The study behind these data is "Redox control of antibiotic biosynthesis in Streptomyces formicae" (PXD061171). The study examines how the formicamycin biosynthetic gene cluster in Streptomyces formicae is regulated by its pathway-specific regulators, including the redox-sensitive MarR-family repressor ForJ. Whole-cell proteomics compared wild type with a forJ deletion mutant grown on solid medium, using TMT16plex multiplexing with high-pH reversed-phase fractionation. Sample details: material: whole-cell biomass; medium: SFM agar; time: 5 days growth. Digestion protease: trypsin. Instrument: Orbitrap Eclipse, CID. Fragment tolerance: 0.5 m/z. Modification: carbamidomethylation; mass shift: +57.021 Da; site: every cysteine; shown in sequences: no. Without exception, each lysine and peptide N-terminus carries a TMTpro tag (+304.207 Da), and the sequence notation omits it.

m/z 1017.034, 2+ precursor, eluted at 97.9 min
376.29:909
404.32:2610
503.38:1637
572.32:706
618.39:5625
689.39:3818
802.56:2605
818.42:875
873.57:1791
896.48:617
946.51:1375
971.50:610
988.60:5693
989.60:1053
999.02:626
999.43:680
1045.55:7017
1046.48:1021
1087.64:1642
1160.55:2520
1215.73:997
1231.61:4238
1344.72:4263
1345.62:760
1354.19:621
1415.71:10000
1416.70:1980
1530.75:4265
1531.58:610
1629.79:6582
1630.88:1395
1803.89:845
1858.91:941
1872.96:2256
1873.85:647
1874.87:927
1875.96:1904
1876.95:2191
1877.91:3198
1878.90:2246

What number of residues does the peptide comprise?
The peptide is 15 residues long.

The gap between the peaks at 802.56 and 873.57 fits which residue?
Difference 71.01, in line with alanine (A) (residue mass 71.04).

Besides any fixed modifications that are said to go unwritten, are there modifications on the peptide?
No, nothing to report.

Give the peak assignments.
1415.71: y12+
1045.55: y8+
1629.79: y14+
988.60: b7+
618.39: b3+
1530.75: y13+
1344.72: y11+
1231.61: y10+
689.39: y5+
404.32: b1+
802.56: b5+
1160.55: y9+
1416.70: y12+ iso1
873.57: b6+
1087.64: b8+
503.38: b2+ or y4+
1630.88: y14+ iso1
946.51: y7+
989.60: b7+ iso1
1046.48: y8+ iso1
1215.73: b9+
1858.91: b14+
376.29: a1+
818.42: y6+
1345.62: y11+ iso1
971.50: b7-NH3+
1531.58: y13+ iso1

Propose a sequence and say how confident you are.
{"VVDALADVQEWAQER": 0.99}